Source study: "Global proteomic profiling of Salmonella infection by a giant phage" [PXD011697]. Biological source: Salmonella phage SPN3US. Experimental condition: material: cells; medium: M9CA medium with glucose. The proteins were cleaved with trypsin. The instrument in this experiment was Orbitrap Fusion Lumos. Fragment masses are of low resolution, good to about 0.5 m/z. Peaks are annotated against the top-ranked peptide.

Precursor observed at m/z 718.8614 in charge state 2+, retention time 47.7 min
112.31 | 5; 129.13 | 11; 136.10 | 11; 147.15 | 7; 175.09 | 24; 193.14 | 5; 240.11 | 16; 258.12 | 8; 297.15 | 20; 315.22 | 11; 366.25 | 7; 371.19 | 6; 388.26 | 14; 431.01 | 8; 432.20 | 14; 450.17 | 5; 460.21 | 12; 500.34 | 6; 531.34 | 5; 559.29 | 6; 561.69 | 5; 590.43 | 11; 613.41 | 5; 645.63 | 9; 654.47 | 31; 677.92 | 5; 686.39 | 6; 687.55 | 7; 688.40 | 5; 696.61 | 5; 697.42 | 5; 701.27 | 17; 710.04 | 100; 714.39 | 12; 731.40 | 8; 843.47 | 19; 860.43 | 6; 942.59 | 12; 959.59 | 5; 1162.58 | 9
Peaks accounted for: 175.09 -> y1+ | 388.26 -> y3+ | 731.40 -> y6+ | 366.25 -> y6++ | 860.43 -> y7+ | 431.01 -> y7++ | 959.59 -> y8+ | 561.69 -> y9++ | 590.43 -> y10++ | 654.47 -> y11++ | 258.12 -> b2+ | 315.22 -> b3+ | 371.19 -> y3-NH3+ | 500.34 -> y4-NH3+ | 613.41 -> y5-NH3+ | 714.39 -> y6-NH3+ | 843.47 -> y7-NH3+ | 942.59 -> y8-NH3+ | 1162.58 -> y10-NH3+ | 240.11 -> b2-H2O+ | 297.15 -> b3-H2O+ | 460.21 -> b4-H2O+ | 559.29 -> b5-H2O+ | 450.17 -> a4+ | 710.04 -> p-H2O++ | 136.10 -> Imm-Y
What it could be:
#1 EQGYVETLEGRR: 0.99
PTMs: none
Chemical formula: C60H97N19O22
Matched intensity: 78%
Cleavages seen: 8 of 11